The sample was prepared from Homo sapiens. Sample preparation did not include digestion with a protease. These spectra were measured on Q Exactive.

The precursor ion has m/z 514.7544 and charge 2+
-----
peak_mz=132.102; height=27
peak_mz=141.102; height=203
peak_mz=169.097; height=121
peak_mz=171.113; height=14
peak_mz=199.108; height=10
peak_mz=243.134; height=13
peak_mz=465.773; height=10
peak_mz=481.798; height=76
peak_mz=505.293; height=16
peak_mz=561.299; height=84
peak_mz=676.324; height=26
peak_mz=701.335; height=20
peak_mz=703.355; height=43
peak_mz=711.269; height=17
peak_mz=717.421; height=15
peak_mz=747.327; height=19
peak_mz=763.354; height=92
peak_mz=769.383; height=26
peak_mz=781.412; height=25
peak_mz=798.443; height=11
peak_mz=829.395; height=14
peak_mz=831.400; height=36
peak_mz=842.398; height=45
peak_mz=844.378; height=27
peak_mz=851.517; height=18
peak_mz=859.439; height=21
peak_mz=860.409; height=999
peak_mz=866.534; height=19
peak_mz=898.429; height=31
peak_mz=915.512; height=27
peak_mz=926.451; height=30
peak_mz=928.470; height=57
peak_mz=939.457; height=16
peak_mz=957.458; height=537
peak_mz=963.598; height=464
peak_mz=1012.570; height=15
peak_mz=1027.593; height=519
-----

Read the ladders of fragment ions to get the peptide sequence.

With m/z 514.7544 and charge 2+, the precursor has a neutral mass of 1027.494 Da.

y series (read from the C-terminus; start 19.018, water plus a proton):
y1 132.102: +113.084 = L/I
y? 561.299: +429.197 = a stretch of undetermined residues
y? 676.324: +115.025 = D
y? 763.354: +87.030 = S
y? 860.409: +97.055 = P
y? 957.458: +97.049 = P
From: last y ion; to: whole peptide (MH+); difference: 71.04 = A

From these steps alone: APPSD{429.197}L. Mass does not tell L from I, so L stands for either.

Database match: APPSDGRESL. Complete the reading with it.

429.197 = GRES (calculated 429.197)
The peptide's calculated mass is 1027.493 Da.

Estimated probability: 0.99
Fragment assignments:
132.102	y1+
561.299	y5+
676.324	y6+
763.354	y7+
860.409	y8+
957.458	y9+
169.097	b2+
842.398	y8-H2O+
939.457	y9-H2O+
141.102	a2+